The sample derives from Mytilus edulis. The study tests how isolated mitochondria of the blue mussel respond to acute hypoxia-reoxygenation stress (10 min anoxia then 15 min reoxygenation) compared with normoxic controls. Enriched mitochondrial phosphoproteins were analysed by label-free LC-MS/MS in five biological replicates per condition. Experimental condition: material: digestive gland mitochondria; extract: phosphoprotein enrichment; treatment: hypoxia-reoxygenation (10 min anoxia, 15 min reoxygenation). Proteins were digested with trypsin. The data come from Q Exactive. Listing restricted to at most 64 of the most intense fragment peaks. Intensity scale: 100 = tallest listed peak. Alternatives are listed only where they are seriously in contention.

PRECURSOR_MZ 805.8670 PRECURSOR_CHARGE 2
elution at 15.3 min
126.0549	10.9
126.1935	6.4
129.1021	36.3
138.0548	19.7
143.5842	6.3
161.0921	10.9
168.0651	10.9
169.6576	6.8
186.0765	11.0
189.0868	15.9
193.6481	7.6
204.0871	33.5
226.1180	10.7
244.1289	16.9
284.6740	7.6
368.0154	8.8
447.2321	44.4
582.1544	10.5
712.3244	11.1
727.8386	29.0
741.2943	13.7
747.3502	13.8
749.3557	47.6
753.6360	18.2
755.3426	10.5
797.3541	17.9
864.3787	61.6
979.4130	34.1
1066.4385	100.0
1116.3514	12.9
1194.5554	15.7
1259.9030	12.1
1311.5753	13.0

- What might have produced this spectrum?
  1) TSIDKSDTSNDANSR, 99%

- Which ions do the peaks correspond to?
  - 447.2321: y4+
- 864.3787: y8+
- 979.4130: y9+ +D
- 1066.4385: y10+ +S
- 755.3426: y14++
- 189.0868: b2+ +TS
- 747.3502: b7+
- 161.0921: a2+
- 797.3541: parent-NH3++
- 244.1289: internal DK

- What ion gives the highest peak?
  The peak at m/z 1066.4385 comes from y10+, that is, the last 10 residues (SDTSNDANSR), charge 1+.

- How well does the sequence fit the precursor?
  That is an error of +0.9 ppm, since the calculated m/z is 805.8663.

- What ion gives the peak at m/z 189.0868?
  What appears at m/z 189.0868 is b2+, namely the first 2 residues (TS), charge 1+.

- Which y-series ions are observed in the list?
  y4, y8, y9, y10 and y14.